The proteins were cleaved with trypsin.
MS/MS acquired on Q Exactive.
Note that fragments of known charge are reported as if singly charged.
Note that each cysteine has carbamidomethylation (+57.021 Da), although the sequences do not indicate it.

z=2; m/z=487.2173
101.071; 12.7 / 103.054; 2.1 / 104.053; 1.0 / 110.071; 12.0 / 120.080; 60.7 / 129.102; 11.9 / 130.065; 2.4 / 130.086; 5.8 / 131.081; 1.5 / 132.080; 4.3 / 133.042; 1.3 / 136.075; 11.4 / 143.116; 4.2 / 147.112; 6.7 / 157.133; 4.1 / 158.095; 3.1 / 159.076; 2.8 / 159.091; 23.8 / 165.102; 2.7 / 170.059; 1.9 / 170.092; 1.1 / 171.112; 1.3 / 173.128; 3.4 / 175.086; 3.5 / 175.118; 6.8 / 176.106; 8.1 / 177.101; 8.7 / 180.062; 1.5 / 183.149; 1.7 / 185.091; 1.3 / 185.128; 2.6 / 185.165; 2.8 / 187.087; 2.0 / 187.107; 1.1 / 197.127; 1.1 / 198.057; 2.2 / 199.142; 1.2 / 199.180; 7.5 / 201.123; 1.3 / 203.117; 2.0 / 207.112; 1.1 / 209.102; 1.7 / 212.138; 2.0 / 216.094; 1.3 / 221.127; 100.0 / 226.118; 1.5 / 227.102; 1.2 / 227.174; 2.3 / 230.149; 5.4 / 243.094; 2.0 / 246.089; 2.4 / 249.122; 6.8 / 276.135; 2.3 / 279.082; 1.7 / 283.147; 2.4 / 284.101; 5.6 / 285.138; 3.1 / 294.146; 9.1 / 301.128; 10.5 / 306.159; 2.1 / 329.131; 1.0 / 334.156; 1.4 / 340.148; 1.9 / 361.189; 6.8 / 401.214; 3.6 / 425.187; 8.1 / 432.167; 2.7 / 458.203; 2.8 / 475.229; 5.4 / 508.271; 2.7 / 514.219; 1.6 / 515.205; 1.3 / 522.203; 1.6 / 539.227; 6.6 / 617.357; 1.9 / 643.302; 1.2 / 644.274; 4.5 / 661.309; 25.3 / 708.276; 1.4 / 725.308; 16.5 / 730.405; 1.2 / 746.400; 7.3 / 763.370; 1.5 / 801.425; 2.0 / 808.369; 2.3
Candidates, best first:
1. TFWNMM[+15.9949]K (98%)
Mods: oxidation on M6; Chemical formula: C44H64N10O11S2; Calculated monoisotopic mass: 972.4197 Da; Bond coverage: 5 of 6
Fragment matches:
ion	m/z
imm. M	104.053
imm. F	120.080
y1-18	129.102
y1-17	130.086
y1	147.112
imm. W	159.091
a2	221.127
y2-64	230.149
int(NM)	246.089
b2	249.122
y2-18	276.135
int(MM[+15.9949])	279.082
y2	294.146
int(WN)	301.128
int(FW-28)	306.159
int(FW)	334.156
y3-64	361.189
y3	425.187
int(WNM)	432.167
y4-64	475.229
y4-17	522.203
y4	539.227
y5-64	661.309
y5-17	708.276
y5	725.308